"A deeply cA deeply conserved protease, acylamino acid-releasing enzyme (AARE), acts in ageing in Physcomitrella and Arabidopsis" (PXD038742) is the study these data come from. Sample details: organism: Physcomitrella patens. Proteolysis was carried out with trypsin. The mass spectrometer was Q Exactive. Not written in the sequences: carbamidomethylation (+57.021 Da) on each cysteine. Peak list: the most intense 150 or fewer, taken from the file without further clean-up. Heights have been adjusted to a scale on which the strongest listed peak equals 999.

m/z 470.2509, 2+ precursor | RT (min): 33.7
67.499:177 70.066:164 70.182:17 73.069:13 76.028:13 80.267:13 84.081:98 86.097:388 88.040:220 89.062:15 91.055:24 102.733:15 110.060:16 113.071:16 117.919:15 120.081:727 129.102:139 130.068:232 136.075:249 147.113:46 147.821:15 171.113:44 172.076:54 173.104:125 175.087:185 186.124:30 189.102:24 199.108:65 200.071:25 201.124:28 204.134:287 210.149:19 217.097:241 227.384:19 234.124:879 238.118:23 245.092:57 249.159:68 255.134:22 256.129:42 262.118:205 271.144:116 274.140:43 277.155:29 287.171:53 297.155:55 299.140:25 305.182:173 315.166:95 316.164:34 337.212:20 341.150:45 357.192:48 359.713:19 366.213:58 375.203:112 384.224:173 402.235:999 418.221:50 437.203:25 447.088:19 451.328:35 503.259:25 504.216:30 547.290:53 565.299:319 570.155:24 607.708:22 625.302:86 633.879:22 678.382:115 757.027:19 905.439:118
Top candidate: NFLYPTGK (high)
Modified residues: none; Monoisotopic mass: 938.4862 Da; Bonds covered: 6 of 7; Order taken from the database: N1-F2
Annotation: 147.113: y_1+; 204.134: y_2+; 305.182: y_3+; 402.235: y_4+; 565.299: y_5+; 678.382: y_6+; 262.118: b_2+; 375.203: b_3+; 129.102: y_1-H2O+; 186.124: y_2-H2O+; 287.171: y_3-H2O+; 384.224: y_4-H2O+; 547.290: y_5-H2O+; 245.092: b_2-NH3+; 357.192: b_3-H2O+; 234.124: a_2+; 171.113: internal PT-CO; 199.108: internal PT; 238.118: internal PTG-H2O; 249.159: internal LY-CO; 256.129: internal PTG; 277.155: internal LY; 70.066: imm(P); 84.081: imm(K-NH3); 86.097: imm(L/I); 120.081: imm(F); 136.075: imm(Y)